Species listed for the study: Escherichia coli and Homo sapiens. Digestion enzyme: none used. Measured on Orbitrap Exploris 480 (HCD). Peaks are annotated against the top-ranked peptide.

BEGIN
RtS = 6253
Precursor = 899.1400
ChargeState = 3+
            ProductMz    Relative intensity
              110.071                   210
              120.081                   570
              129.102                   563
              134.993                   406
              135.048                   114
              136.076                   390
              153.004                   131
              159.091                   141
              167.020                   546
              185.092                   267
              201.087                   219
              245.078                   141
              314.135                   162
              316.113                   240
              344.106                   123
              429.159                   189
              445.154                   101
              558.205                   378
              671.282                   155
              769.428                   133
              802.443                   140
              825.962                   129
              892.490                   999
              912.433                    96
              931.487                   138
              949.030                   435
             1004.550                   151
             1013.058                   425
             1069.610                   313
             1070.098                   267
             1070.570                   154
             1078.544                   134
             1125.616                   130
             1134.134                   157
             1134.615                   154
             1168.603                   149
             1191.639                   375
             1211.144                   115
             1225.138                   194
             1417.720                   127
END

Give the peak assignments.
imm F = 120.081; b2 = 185.092; internal AE = 201.087; internal ED = 245.078; b3 = 314.135; internal AED = 316.113; b4 = 429.159; internal AEDE = 445.154; b5 = 558.205; b6 = 671.282; y7 = 802.443; y15 2+ = 892.490; b8 = 912.433; y8 = 931.487; y16 2+ = 949.030; y17-NH3 2+ = 1004.550; y17 2+ = 1013.058; y18 2+ = 1069.610; y9 = 1078.544; y19-NH3 2+ = 1125.616; y19 2+ = 1134.134; b20 2+ = 1168.603; y10 = 1191.639; b21 2+ = 1225.138; y12 = 1417.720

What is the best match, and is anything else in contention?
[Acetyl]-AAEDELQLPRLPELFETGRQLLD, probability 0.99

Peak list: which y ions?
y7, y8, y9, y10, y12, y15, y16, y17, y18 and y19.

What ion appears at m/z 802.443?
That's y7 at m/z 802.443, in other words the last 7 residues (TGRQLLD), charge 1+.

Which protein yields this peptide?
Immunoglobulin-binding protein 1 (IGBP1, P78318, Homo sapiens), residues 2 to 24.